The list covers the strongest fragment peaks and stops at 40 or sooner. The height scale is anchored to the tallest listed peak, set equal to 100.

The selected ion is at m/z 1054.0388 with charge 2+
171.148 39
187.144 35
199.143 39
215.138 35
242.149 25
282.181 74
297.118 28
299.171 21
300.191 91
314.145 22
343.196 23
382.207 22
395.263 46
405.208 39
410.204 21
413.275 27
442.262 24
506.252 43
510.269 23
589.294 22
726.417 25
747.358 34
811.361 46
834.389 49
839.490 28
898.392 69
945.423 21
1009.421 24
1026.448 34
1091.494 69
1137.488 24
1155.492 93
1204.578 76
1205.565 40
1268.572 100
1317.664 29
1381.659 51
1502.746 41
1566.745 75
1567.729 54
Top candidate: VVTLQGQIIEQSGTM(+15.99)TGGGSK, probability 99%
Matched intensity: 88% | Bond coverage: 12 of 20 | From protein: Structural maintenance of chromosomes protein 4 (SMC4, Q9NTJ3) | Location: 737-757 | Protein's organism: Homo sapiens | Measured neutral mass: 2106.063 Da
Ions assigned:
1268.572	y13
1155.492	y12
300.191	b3
1204.578	y13-CH4SO
1566.745	y16
282.181	b3-H2O
898.392	y10
1091.494	y12-CH4SO
1381.659	y14
834.389	y10-CH4SO
811.361	y9
395.263	b4-H2O
506.252	y6
1502.746	y16-CH4SO
199.143	b2
171.148	a2
405.208	y5
215.138	int TL
187.144	int TL-CO
1026.448	y11
747.358	y9-CH4SO
1317.664	y14-CH4SO
839.490	b8
413.275	b4
242.149	int LQ
726.417	b7
1137.488	y12-H2O
442.262	int VTLQ
1009.421	y11-NH3
343.196	int TLQ
314.145	int QGQ
589.294	y7-CH4SO
299.171	int LQG

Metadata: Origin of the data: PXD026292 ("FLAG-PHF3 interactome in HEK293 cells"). Origin (species): Homo sapiens. The sample: strain: HEK293T; material: cells (anti-FLAG immunoprecipitate); time: 48 h after transfection; extract: glycine eluate, trypsin digest. The sample was digested using trypsin. How were the spectra acquired? On Q Exactive, using HCD.